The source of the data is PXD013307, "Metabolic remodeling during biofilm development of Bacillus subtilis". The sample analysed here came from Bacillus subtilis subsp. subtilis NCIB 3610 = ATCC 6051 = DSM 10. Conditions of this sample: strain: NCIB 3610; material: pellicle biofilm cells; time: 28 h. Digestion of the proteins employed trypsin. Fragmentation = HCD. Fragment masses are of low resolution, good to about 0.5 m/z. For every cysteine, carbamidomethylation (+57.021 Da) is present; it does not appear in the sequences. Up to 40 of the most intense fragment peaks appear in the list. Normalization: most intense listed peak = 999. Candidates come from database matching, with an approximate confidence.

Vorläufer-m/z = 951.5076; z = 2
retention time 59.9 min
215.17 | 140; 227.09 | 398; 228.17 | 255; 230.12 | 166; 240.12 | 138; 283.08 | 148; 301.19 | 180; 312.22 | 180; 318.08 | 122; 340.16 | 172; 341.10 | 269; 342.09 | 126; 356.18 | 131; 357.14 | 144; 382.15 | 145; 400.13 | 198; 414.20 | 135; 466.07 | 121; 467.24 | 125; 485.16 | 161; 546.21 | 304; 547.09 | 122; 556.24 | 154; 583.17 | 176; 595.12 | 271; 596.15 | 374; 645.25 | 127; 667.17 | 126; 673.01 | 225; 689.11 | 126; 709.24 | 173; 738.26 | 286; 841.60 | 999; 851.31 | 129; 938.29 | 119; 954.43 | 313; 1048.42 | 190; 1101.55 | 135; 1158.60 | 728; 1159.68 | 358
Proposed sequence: VTAGAMAAAGFIPVVGWAGR [90%]
Matched intensity: 42%; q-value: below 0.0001; Measured neutral mass: 1901.001 Da; Residues whose order the peaks leave open: V1-T2, A3-A5, M6-A9, P13-V14, G16-R20
Explained peaks:
215.17 | 140 none; 227.09 | 398 none; 228.17 | 255 none; 230.12 | 166 none; 240.12 | 138 none; 283.08 | 148 none; 301.19 | 180 a4; 312.22 | 180 none; 318.08 | 122 none; 340.16 | 172 none; 341.10 | 269 none; 342.09 | 126 none; 356.18 | 131 none; 357.14 | 144 none; 382.15 | 145 b5-H2O; 400.13 | 198 b5; 414.20 | 135 none; 466.07 | 121 none; 467.24 | 125 none; 485.16 | 161 none; 546.21 | 304 y5; 547.09 | 122 y5 13C; 556.24 | 154 none; 583.17 | 176 none; 595.12 | 271 none; 596.15 | 374 none; 645.25 | 127 y6; 667.17 | 126 none; 673.01 | 225 none; 689.11 | 126 none; 709.24 | 173 none; 738.26 | 286 none; 841.60 | 999 y8; 851.31 | 129 y18^2+; 938.29 | 119 none; 954.43 | 313 y9; 1048.42 | 190 none; 1101.55 | 135 y10; 1158.60 | 728 y11; 1159.68 | 358 y11 13C